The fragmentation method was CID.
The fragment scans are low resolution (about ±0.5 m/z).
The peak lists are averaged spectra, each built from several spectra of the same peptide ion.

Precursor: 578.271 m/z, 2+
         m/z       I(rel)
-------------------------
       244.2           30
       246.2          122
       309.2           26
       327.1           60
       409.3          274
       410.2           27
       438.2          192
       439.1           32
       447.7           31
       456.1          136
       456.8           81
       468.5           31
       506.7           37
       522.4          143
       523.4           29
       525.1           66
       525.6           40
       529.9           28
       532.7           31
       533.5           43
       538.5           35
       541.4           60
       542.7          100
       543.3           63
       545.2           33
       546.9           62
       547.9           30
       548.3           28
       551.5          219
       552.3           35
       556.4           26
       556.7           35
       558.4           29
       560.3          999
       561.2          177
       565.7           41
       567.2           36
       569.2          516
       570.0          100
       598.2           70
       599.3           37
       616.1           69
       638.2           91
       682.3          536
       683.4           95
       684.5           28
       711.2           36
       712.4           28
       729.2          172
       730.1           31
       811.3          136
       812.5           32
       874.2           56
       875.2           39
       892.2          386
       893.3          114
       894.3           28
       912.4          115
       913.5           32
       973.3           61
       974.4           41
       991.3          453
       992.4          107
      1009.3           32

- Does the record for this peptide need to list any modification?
  Yep: carbamidomethylation on C5.

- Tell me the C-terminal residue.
  Lysine, K.

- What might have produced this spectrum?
  ENTEC(cam)LYVK
P(correct): 99%
Other contenders: none close

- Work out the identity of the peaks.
  682.3: y5, 569.2: parent-H2O²⁺, 991.3: b8-H2O, 892.2: b7-H2O, 409.3: y3, 729.2: b6-H2O, 522.4: y4, 811.3: y6, 456.1: b4-H2O, 246.2: y2, 912.4: y7, 683.4: y5 M+1, 456.8: y7²⁺, 616.1: b5-H2O, 327.1: b3-H2O, 913.5: y7 M+1, 730.1: b6-H2O M+1, 244.2: b2, 523.4: y4 M+1, 410.2: y3 M+1

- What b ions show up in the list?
  b2.